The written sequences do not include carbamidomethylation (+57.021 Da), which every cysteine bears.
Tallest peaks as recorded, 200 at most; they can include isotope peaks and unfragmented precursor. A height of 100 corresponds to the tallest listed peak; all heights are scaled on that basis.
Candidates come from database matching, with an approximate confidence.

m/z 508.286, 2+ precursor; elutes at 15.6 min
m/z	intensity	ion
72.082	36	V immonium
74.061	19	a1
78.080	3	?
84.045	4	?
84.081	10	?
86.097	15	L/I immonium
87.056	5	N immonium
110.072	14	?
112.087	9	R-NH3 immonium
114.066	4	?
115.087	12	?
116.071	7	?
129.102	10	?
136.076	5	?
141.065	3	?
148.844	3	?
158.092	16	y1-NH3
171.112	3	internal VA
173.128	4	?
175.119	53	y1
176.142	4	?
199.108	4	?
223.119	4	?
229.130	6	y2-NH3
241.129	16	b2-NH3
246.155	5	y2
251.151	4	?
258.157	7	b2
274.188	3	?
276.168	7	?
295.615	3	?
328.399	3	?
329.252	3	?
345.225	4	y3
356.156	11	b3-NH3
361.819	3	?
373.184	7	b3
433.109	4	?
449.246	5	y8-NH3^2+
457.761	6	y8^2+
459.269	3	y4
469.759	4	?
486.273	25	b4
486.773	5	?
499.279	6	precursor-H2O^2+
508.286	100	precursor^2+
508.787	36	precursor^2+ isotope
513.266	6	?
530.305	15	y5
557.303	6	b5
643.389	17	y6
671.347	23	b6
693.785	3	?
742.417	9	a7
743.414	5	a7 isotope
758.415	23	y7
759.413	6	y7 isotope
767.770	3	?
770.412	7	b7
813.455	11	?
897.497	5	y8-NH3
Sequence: TRDLANVAR
Confidence in the match: high, 99%
Calculated monoisotopic mass: 1014.5570 Da
Bonds covered: 8 of 8
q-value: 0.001
Protein match: Thrombospondin-1 (Thbs1, A0A0G2JV24)
Stretches of unproven order: none

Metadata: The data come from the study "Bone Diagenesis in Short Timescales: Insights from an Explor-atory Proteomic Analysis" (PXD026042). Sample origin: Rattus rattus. Bone decalcified in 10% formic acid; the insoluble pellet was extracted with guanidine hydrochloride, buffer-exchanged, reduced, alkylated, trypsin-digested and C18-desalted; nanoLC-MS/MS on a Q Exactive Plus with a top-10 DDA method. Sample details: material: limb bone; extract: acid-insoluble guanidine hydrochloride extract. Protein cleavage by trypsin.